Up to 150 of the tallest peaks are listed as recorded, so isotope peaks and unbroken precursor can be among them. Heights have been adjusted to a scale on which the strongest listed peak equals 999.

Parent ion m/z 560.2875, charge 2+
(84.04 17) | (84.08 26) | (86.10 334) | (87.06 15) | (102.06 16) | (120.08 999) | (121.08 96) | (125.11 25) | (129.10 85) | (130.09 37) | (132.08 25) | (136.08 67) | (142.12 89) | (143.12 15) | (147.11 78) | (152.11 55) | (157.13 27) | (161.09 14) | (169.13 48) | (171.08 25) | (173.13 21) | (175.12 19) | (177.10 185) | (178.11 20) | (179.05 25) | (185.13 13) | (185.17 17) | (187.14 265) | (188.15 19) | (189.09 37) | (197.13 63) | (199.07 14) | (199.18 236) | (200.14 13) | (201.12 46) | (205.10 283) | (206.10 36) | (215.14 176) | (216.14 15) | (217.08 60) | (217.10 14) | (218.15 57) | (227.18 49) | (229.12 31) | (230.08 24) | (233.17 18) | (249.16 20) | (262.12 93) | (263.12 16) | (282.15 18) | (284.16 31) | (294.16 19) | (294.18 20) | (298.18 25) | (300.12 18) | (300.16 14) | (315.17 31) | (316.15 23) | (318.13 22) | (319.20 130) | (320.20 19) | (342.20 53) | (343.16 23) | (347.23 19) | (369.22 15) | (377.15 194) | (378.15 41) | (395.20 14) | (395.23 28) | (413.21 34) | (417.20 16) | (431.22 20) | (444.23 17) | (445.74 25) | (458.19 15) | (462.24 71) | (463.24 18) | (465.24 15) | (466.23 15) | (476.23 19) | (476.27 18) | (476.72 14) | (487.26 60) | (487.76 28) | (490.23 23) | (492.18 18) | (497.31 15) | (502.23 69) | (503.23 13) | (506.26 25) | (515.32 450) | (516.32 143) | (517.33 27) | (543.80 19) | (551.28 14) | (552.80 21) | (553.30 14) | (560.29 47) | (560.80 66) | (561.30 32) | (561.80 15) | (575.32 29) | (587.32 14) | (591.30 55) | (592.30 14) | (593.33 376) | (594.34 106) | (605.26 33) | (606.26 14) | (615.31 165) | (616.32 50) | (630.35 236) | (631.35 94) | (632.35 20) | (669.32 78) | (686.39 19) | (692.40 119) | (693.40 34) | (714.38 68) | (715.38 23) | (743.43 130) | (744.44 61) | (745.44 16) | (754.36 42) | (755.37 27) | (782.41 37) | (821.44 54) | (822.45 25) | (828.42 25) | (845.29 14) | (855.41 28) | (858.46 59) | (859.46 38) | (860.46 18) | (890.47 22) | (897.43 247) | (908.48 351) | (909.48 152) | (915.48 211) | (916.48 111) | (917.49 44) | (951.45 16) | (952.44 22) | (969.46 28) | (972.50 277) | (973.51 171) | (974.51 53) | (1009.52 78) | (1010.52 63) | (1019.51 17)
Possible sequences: {"FGGDIDPVTAK": "99%"}
PTMs: none | Chemical formula: C50H78N12O17 | Precursor error: -0.3 ppm | Share of listed intensity explained: 55% | Backbone bonds with an ion: 9 of 10 | Measured neutral mass: 1118.560 Da | Stretches of unproven order: P7-V8
Annotated peaks:
m/z 147.11: y1+
m/z 218.15: y2+
m/z 319.20: y3+
m/z 515.32: y5+
m/z 630.35: y6+
m/z 743.43: y7+
m/z 858.46: y8+
m/z 915.48: y9+
m/z 972.50: y10+
m/z 205.10: b2+
m/z 262.12: b3+
m/z 377.15: b4+
m/z 490.23: b5+
m/z 605.26: b6+
m/z 129.10: y1-H2O+
m/z 130.09: y1-NH3+
m/z 200.14: y2-H2O+
m/z 201.12: y2-NH3+
m/z 497.31: y5-H2O+
m/z 249.16: y5-H2O++
m/z 177.10: a2+
m/z 462.24: a5+
m/z 551.28: precursor-H2O++
m/z 560.29: precursor++
m/z 169.13: internal PV-CO
m/z 197.13: internal PV
m/z 229.12: internal DI
m/z 230.08: internal GGD
m/z 298.18: internal PVT
m/z 343.16: internal GGDI
m/z 369.22: internal PVTA
m/z 413.21: internal DPVT
m/z 84.08: imm. K-NH3
m/z 86.10: imm. L/I
m/z 120.08: imm. F
m/z 121.08: imm. F iso1
m/z 178.11: a2+ iso1
m/z 206.10: b2+ iso1
m/z 263.12: b3+ iso1
m/z 320.20: y3+ iso1
m/z 378.15: b4+ iso1
m/z 463.24: a5+ iso1
m/z 516.32: y5+ iso1
m/z 517.33: y5+ iso2
m/z 560.80: precursor++ iso1
m/z 561.30: precursor++ iso2
m/z 561.80: precursor++ iso3
m/z 606.26: b6+ iso1
m/z 631.35: y6+ iso1
m/z 632.35: y6+ iso2
m/z 744.44: y7+ iso1
m/z 745.44: y7+ iso2
m/z 859.46: y8+ iso1
m/z 860.46: y8+ iso2
m/z 916.48: y9+ iso1
m/z 917.49: y9+ iso2
m/z 973.51: y10+ iso1
m/z 974.51: y10+ iso2

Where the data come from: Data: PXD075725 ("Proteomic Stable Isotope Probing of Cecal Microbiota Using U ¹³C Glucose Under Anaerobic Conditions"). The protein sample was treated with trypsin for digestion. The mass spectrometer used was Orbitrap Fusion Lumos, with HCD as the fragmentation method.